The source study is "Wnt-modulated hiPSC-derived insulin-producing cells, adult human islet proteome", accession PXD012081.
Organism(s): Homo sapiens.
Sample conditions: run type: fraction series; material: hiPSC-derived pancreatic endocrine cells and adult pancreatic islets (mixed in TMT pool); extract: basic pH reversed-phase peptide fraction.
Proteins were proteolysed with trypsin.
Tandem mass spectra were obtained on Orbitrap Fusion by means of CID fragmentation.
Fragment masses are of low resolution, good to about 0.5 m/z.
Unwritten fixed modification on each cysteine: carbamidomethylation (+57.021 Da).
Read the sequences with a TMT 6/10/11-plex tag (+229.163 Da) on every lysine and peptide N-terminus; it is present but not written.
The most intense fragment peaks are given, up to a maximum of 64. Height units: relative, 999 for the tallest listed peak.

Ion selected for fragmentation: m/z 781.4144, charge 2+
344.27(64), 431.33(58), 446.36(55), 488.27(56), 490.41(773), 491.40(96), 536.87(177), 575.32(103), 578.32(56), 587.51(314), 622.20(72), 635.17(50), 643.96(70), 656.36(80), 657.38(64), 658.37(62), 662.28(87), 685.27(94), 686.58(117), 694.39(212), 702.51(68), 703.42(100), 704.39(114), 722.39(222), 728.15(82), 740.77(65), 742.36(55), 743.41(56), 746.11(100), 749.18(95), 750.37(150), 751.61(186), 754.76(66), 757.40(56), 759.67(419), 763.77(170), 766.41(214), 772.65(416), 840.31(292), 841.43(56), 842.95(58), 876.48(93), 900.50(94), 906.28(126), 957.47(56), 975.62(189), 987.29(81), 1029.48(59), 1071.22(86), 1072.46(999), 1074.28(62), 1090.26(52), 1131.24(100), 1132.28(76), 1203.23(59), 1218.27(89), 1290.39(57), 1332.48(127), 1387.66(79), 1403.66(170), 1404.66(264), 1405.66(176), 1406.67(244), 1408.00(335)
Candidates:
  NSGSFPSPSISPR [99%]
Elemental formula: C65[13C]4H109N18[15N]O22; Theoretical neutral mass: 1560.8099 Da; Precursor error: +2.8 ppm; Source protein: Microtubule-associated tumor suppressor 1 (MTUS1, Q9ULD2)
Ions assigned: 344.27 -> b1, 431.33 -> b2, 488.27 -> b3, 575.32 -> b4, 656.36 -> y6, 694.39 -> a5, 704.39 -> b5-18, 722.39 -> b5, 743.41 -> y7, 772.65 -> prec-18(2+), 840.31 -> y8, 841.43 -> y8 M+1, 906.28 -> b7, 987.29 -> y9, 1072.46 -> b9-18, 1387.66 -> b12